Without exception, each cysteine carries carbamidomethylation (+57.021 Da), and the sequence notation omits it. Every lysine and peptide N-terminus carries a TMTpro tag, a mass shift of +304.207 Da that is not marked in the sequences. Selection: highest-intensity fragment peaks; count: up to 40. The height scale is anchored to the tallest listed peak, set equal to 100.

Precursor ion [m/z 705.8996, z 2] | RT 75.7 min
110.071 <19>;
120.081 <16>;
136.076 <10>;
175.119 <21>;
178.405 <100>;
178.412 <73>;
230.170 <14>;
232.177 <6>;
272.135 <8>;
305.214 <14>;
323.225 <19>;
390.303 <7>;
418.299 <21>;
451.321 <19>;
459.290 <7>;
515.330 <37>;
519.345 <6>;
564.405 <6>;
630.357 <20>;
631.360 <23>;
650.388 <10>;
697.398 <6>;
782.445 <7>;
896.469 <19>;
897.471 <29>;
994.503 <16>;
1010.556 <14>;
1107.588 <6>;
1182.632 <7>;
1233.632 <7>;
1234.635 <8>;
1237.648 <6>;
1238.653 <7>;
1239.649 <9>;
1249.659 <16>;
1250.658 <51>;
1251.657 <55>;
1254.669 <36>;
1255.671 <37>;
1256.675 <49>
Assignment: LTFDDLLNR (0.99)
Modifications: only the fixed ones
Molecular formula: C57[13C]7H104N14[15N]2O19
Mass error: +0.5 ppm
Share of listed intensity explained: 20%
Bonds covered: 5 of 8
Termini: one end was not made by the enzyme
Fragment ions: 120.081 -> Imm-F | 175.119 -> y1 | 272.135 -> y2-NH3 | 305.214 -> intact tag | 390.303 -> a1 | 418.299 -> b1 | 515.330 -> y4 | 519.345 -> b2 | 630.357 -> y5 | 896.469 -> b5

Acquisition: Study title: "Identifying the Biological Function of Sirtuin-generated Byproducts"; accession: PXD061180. The sample derives from Homo sapiens. Proteins were proteolysed with trypsin. The peptide ions were fragmented by HCD; the mass spectrometer was Orbitrap Fusion Lumos.